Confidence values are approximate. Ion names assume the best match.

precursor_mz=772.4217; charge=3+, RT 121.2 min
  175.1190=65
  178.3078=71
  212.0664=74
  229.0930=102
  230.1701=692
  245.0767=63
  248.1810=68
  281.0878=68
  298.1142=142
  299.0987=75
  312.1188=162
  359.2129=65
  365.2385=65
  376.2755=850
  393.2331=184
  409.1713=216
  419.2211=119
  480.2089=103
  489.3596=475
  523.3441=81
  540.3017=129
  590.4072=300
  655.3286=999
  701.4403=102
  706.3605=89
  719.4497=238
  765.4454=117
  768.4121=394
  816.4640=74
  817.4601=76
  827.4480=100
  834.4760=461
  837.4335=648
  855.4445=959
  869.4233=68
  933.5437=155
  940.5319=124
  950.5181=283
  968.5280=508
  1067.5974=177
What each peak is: 229.09 -> int. NN; 230.17 -> cleaved tag; 245.08 -> int. DE; 365.24 -> a1; 376.28 -> y1; 393.23 -> b1; 489.36 -> y2; 540.30 -> b2; 590.41 -> y3; 655.33 -> b3; 701.44 -> y4-18; 719.45 -> y4; 768.41 -> b4; 816.46 -> y5-18; 817.46 -> y5-18 isotope; 827.45 -> a5; 834.48 -> y5; 837.43 -> b5-18; 855.44 -> b5; 933.54 -> y6; 940.53 -> a6; 950.52 -> b6-18; 968.53 -> b6; 1067.60 -> b7
Candidate peptides:
  [TMT6plex]-YFDLSLVNNSVDETLK[TMT6plex] | high, 99%
Mods: a TMT 6/10/11-plex tag on the N-terminus and a TMT 6/10/11-plex tag on K16
Calculated mass: 2314.2462 Da
Mass error: -1.3 ppm
Intensity explained: 84%
Backbone bonds with an ion: 13 of 15
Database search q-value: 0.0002
Protein: 55 kDa erythrocyte membrane protein (Mpp1, P70290)
Termini: one end was not made by the enzyme

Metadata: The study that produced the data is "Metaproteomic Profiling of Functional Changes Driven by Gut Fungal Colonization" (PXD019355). The sample was taken from Mus musculus. Experimental condition: material: jejunal tissue. The digesting enzyme was trypsin. Acquisition: HCD on Orbitrap Fusion Lumos.